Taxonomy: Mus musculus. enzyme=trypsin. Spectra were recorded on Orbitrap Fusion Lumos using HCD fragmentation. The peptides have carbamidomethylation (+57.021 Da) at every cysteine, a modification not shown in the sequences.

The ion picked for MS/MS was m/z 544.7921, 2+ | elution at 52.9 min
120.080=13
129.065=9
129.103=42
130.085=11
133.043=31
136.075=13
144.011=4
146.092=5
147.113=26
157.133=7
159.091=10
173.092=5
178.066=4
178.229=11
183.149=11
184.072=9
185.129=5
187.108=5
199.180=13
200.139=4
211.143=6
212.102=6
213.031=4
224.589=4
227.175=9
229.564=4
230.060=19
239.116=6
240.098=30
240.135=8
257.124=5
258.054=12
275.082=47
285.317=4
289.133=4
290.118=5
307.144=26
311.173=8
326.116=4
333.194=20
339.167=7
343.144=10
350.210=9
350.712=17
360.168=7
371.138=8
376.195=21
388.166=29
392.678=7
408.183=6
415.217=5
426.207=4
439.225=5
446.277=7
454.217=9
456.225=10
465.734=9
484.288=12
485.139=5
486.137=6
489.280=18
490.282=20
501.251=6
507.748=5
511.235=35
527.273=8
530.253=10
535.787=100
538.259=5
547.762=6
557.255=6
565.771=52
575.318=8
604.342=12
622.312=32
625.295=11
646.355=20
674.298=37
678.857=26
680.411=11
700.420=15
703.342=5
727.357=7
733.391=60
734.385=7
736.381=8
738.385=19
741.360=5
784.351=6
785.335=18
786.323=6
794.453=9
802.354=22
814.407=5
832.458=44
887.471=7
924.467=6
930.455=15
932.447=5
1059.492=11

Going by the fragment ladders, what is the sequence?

The precursor has m/z 544.7921 and charge 2+, which gives a neutral mass of 1087.570 Da.

y ions in order from the C-terminus, measured from water plus a proton (19.018):
y1 147.113: +128.095 = K
y2 333.194: +186.081 = W
y3 446.277: +113.083 = L/I
y4 575.318: +129.041 = E
y5 646.355: +71.037 = A
y6 733.391: +87.036 = S
y7 832.458: +99.067 = V
Beyond the last y ion, up to the whole peptide (MH+): 256.12 = maybe Q + Q

What the steps support is (256.12 Da)VSAELWK; they leave the rest open. Leu and Ile weigh the same, so both are written L.

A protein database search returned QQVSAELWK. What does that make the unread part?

- QQ: calculated 256.117, observed 256.12
Whole peptide: calculated 1087.566 Da, measured 1087.570.

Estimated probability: 99%
Ion assignments:
y1-H2O	129.103
y1-NH3	130.085
y1	147.113
imm(W)	159.091
b2-H2O	239.116
b2-NH3	240.098
b2	257.124
y2	333.194
b3-NH3	339.167
y3	446.277
p-H2O^2+	535.787
y4	575.318
b6-H2O	625.295
y5	646.355
y6	733.391
b7-H2O	738.385
y7	832.458
b8-H2O	924.467